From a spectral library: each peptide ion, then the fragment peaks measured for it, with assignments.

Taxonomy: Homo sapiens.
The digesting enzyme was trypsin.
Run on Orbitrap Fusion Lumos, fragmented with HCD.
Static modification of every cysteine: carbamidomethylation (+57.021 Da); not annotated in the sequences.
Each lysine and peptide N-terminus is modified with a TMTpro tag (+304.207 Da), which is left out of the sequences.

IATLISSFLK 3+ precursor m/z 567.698
703.468 -> I=100 <b4>;
451.320 -> I=84 <y1>;
178.405 -> I=66;
564.404 -> I=65 <y2>;
590.384 -> I=63 <b3>;
178.412 -> I=57;
120.081 -> I=37 <F immonium>;
572.373 -> I=19 <b3-H2O>;
816.552 -> I=19 <b5>;
972.605 -> I=17 <b7-H2O>;
711.473 -> I=15 <y3>;
418.298 -> I=14 <b1>;
885.538 -> I=12 <y5>;
685.457 -> I=12 <b4-H2O>;
343.232 -> I=11;
489.336 -> I=11 <b2>;
954.593 -> I=11;
798.505 -> I=9 <y4>;
233.164 -> I=8;
352.237 -> I=7;
286.689 -> I=7;
207.112 -> I=7;
443.290 -> I=6;
452.297 -> I=6;
903.581 -> I=6 <b6>;
305.214 -> I=6 <intact tag>;
702.461 -> I=5;
990.617 -> I=5 <b7>;
304.129 -> I=5;
675.472 -> I=5 <a4>;
230.170 -> I=5;
929.755 -> I=5;
390.303 -> I=4 <a1>;
408.780 -> I=4;
450.318 -> I=3;
1181.371 -> I=3;
848.888 -> I=3;
199.788 -> I=3;
250.845 -> I=3;
1443.747 -> I=3;
443.022 -> I=3;
1477.003 -> I=3;
296.197 -> I=3;
155.626 -> I=3;
753.497 -> I=3;
270.287 -> I=3;
295.694 -> I=3;
229.285 -> I=3;
212.216 -> I=3;
250.628 -> I=2;
151.943 -> I=2;
312.657 -> I=2;
215.964 -> I=2;
183.872 -> I=2;
221.399 -> I=2;
139.640 -> I=2;
149.141 -> I=2;
140.536 -> I=2;
124.084 -> I=2;
142.779 -> I=2;
110.034 -> I=2
Confidence in the match: 99%